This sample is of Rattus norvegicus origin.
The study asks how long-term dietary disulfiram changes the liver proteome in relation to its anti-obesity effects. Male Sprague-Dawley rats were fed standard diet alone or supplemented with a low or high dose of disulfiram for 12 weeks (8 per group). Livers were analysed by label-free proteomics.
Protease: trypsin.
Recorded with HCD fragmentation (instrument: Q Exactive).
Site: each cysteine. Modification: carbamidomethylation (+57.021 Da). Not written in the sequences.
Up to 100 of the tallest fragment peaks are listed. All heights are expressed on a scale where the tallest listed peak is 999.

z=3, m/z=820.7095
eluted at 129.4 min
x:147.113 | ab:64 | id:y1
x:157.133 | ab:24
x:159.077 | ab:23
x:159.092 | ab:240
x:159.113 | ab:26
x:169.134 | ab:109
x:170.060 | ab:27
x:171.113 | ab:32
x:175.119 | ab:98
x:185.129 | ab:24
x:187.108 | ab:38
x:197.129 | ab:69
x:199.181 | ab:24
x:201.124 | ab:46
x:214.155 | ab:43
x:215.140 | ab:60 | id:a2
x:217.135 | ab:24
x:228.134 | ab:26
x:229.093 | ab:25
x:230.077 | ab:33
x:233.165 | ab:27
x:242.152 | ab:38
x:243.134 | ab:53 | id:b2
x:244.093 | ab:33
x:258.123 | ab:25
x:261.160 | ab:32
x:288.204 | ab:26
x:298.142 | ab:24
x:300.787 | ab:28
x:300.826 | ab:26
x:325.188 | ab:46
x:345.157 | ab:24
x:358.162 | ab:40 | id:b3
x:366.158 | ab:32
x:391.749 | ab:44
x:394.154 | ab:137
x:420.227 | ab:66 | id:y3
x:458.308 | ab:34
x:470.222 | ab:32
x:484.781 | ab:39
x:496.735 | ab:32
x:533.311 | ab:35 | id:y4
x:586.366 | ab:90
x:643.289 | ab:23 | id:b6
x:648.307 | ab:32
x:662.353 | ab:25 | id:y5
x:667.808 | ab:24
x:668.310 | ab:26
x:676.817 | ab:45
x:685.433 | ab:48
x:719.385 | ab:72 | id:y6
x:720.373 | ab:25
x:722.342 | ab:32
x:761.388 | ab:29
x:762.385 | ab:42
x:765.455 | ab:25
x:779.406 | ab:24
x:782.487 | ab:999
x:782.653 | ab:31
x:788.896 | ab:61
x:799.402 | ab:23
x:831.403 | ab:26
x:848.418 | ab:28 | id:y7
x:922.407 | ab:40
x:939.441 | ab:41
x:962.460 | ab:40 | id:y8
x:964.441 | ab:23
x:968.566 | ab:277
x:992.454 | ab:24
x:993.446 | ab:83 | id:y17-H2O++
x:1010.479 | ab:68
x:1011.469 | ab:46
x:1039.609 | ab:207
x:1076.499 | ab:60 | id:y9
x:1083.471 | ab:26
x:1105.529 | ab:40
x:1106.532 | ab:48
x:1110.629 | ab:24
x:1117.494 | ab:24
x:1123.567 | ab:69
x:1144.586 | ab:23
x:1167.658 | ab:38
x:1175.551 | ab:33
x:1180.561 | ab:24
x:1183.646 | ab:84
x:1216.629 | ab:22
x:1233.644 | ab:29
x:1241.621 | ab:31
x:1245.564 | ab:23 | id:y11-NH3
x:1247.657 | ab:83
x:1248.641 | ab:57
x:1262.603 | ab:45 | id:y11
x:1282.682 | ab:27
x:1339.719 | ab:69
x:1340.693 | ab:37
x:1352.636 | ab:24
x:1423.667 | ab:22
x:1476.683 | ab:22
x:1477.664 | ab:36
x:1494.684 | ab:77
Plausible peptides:
- LEDVADMNYFSVNNEGEICIK, probability 0.90
PTMs: only the fixed ones
Formula: C105H162N26O38S2
Calculated mass: 2459.0985 Da
Precursor error: +3.3 ppm
Cleavages seen: 12 of 20
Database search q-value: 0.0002
Species: Rattus norvegicus
Neutral mass: 2459.107 Da
Further peaks fit a co-eluting peptide: QIEGHTICALGDGAAWPVQGLIR [z=3] - 175.12 = y1, 242.15 = b2, 288.20 = y2, 458.31 = y4, 586.37 = y5, 685.43 = y6, 779.41 = b7, 782.49 = y7, 939.44 = b8, 968.57 = y8, 1039.61 = y9, 1167.66 = y11, 1282.68 = y12, 1339.72 = y13, 1423.67 = b14